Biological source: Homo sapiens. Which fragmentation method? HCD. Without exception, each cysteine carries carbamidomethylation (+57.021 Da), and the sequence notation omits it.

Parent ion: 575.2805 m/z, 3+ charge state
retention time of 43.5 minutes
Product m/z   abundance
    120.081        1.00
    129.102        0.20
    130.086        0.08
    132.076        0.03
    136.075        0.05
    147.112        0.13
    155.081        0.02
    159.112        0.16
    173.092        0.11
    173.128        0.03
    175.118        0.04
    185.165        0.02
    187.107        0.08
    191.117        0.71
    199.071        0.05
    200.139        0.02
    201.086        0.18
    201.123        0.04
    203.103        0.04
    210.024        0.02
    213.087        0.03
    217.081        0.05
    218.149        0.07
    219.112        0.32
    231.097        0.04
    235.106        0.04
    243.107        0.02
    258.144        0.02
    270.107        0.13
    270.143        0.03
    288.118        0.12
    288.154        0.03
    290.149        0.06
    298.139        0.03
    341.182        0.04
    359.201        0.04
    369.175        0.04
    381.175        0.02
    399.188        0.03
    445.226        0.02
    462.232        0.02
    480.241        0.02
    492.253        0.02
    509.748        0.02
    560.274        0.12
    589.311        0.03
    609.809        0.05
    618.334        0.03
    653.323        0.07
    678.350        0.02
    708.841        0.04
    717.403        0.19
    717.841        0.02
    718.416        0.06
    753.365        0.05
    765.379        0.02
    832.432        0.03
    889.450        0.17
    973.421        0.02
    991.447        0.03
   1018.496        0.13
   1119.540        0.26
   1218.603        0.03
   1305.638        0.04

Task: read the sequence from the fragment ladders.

For the precursor at m/z 575.2805 in charge state 3+, the neutral mass is 1722.820 Da.

For the y series, read from the C-terminus and start from water plus a proton (19.018):
y1 147.112: +128.094 = K
y3 462.232: +315.120 = a gap that could be E + W
y4 618.334: +156.102 = R
y5 717.403: +99.069 = V
y6 832.432: +115.029 = D
y7 889.450: +57.018 = G
y8 1018.496: +129.046 = E
y9 1119.540: +101.044 = T
y10 1218.603: +99.063 = V
y11 1305.638: +87.035 = S
MH+ - last y ion: 418.19 = residues not identified by this step

Stepping through the b ions from the N-terminus, beginning from a proton (1.007):
b2 219.112: +218.105 = a gap that could be A + F
b3 290.149: +71.037 = A

Given the precursor mass, the b ion at 290.149 and the y ion at 1305.638 break bonds that are 129.05 apart: E

Reading, N- to C-terminus: [218.105]AESVTEGDVR[315.120]K (unresolved stretches are given as masses).

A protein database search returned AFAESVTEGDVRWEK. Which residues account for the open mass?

218.105 = AF (calculated 218.106)
315.120 = WE (calculated 315.122)
Whole peptide: calculated 1722.821 Da, measured 1722.820.

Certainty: 99%
Explained peaks: F immonium (120.081), y1-H2O (129.102), y1-NH3 (130.086), y1 (147.112), int. SV-CO (159.112), int. AE-CO (173.092), int. VT-CO (173.128), int. SV (187.107), a2 (191.117), int. ES-H2O (199.071), int. AE (201.086), int. VT (201.123), int. TE-CO (203.103), int. TE-H2O (213.087), int. ES (217.081), b2 (219.112), int. TE (231.097), y2-H2O (258.144), int. AES-H2O (270.107), int. SVT-H2O (270.143), int. AES (288.118), int. SVT (288.154), b3 (290.149), y5²⁺ (359.201), y7²⁺ (445.226), y3 (462.232), y8²⁺ (509.748), y9²⁺ (560.274), y10²⁺ (609.809), y4 (618.334), y11²⁺ (653.323), y12-H2O²⁺ (708.841), y5 (717.403), y12²⁺ (717.841), y13²⁺ (753.365), y6 (832.432), y7 (889.450), y8 (1018.496), y9 (1119.540), y10 (1218.603), y11 (1305.638)